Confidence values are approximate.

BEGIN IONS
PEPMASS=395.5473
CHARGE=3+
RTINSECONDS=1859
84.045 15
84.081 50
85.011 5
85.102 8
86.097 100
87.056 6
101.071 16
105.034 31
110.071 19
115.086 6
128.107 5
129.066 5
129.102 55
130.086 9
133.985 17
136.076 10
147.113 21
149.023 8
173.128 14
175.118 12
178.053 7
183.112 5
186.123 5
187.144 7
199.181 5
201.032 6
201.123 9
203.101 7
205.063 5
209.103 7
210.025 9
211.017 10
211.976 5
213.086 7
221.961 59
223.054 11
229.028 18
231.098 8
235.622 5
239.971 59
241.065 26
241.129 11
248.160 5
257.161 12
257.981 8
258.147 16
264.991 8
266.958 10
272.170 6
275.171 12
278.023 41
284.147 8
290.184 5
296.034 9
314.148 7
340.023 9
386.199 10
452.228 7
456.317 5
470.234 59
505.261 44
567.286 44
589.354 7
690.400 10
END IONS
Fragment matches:
84.045 → imm(E-18)
84.081 → imm(K-17)
86.097 → imm(L/I)
101.071 → imm(Q)
129.102 → y1-18
130.086 → y1-17
147.113 → y1
235.622 → b4(2+)
241.129 → b2-17
257.161 → y2-18
258.147 → y2-17
275.171 → y2
284.147 → b5(2+)
386.199 → y3-18
452.228 → b4-18
470.234 → b4
505.261 → y4
567.286 → b5
Proposed sequence: TRPDPITEQK
Certainty: very strong
Mods: none; Elemental formula: C50H85N15O18; Mass error: +0.3 ppm; Share of listed intensity explained: 47%; Taxon: Drosophila melanogaster; Precursor neutral mass: 1183.620 Da

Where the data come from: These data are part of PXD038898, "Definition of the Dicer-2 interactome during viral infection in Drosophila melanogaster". The sample analysed here came from Drosophila melanogaster. Conditions of this sample: material: whole adult flies; extract: anti-GFP immunoprecipitate. The digest was prepared with trypsin. The peptides were measured on Q Exactive.